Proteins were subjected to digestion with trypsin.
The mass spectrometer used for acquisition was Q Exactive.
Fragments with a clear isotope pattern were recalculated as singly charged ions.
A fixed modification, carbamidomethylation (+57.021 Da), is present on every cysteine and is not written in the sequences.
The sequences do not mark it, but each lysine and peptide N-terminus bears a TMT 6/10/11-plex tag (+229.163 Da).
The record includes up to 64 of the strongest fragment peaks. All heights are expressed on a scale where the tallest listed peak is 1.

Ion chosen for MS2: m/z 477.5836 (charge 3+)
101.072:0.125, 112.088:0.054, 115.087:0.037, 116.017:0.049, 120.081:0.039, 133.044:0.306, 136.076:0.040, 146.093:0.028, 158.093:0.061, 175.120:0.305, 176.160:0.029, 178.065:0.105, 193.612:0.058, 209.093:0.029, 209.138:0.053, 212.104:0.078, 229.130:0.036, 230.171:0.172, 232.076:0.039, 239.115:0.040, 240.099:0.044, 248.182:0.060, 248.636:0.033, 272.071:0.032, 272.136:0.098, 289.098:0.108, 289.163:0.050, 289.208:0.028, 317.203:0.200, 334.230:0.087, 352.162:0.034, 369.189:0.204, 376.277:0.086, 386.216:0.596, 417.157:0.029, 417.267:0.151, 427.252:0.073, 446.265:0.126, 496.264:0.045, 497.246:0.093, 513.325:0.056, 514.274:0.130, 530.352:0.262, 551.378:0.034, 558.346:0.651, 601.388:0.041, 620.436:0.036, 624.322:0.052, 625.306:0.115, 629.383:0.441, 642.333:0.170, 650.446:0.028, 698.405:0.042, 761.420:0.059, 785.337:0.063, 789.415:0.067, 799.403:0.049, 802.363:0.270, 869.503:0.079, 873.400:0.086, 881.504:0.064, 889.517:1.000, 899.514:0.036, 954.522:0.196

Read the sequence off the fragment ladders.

The precursor is at m/z 477.5836, its charge is 3+, and its neutral mass is 1429.729 Da.

y ladder as read from the C-terminus, with water plus a proton (19.018) as the base:
y1 175.120: +156.102 = R
y2 289.163: +114.043 = N
y3 386.216: +97.053 = P
y4 514.274: +128.058 = Q
y5 642.333: +128.059 = Q
y6 802.363: +160.030 = C(+57.02)
y7 873.400: +71.037 = A
From the final y ion to the full peptide (MH+): 557.34 = a stretch that the mass alone does not identify

Reading the b ions from the N-terminus, with a proton (1.007) as the start:
b1 317.203: +316.196 = S with the terminal +229.16
b3 558.346: +241.143 = possibly L/I + Q
b4 629.383: +71.037 = A
b5 789.415: +160.032 = C(+57.02)

Putting the steps together: S[gap 241.143]ACQQPNR. This is not a full sequence.

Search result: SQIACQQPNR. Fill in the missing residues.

The gap of 241.143 is QI, calculated 241.143.
Calculated mass 1429.730 Da; observed 1429.729 Da.

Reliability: very high
Peak identities: 175.12 (y1); 289.16 (y2); 386.22 (y3); 193.61 (y3++); 514.27 (y4); 642.33 (y5); 802.36 (y6); 873.40 (y7); 317.20 (b1); 558.35 (b3); 629.38 (b4); 789.42 (b5); 158.09 (y1-NH3); 272.14 (y2-NH3); 369.19 (y3-NH3); 496.26 (y4-H2O); 497.25 (y4-NH3); 625.31 (y5-NH3); 785.34 (y6-NH3); 427.25 (b2-H2O); 289.21 (a1); 417.27 (a2); 530.35 (a3); 601.39 (a4); 761.42 (a5); 212.10 (int PN); 232.08 (int AC); 289.10 (int CQ); 417.16 (int CQQ); 101.07 (Q immonium); 112.09 (R-NH3 immonium); 133.04 (C(cam) immonium); 230.17 (whole tag)